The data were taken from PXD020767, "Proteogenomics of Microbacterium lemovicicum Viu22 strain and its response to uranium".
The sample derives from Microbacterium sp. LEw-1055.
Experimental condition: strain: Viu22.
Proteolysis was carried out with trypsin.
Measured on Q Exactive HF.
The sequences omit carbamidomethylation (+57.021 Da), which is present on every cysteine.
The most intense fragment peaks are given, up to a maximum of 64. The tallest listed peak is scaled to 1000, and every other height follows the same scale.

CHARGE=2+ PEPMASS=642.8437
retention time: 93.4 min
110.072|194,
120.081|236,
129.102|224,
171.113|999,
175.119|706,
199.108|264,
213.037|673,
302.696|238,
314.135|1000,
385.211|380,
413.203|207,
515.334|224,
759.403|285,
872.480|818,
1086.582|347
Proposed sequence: PTDVLDELAGVR
Estimated confidence: 99%
Modifications: none | Formula: C55H93N15O20 | Calculated monoisotopic mass: 1283.6721 Da | Precursor mass error: +0.6 ppm | Intensity explained: 77% | Bonds covered: 6 of 11 | Neutral mass: 1283.673 Da | Specificity: one end was not made by the enzyme | Order not fixed by the main ion series: P1-T2, D6-E7, L8-V11
Identified fragments: 175.12 -> y1 +R, 515.33 -> y5, 759.40 -> y7 +DE, 872.48 -> y8 +L, 1086.58 -> y10 +DV, 199.11 -> b2 +PT, 314.14 -> b3 +D, 413.20 -> b4 +V, 171.11 -> a2, 385.21 -> a4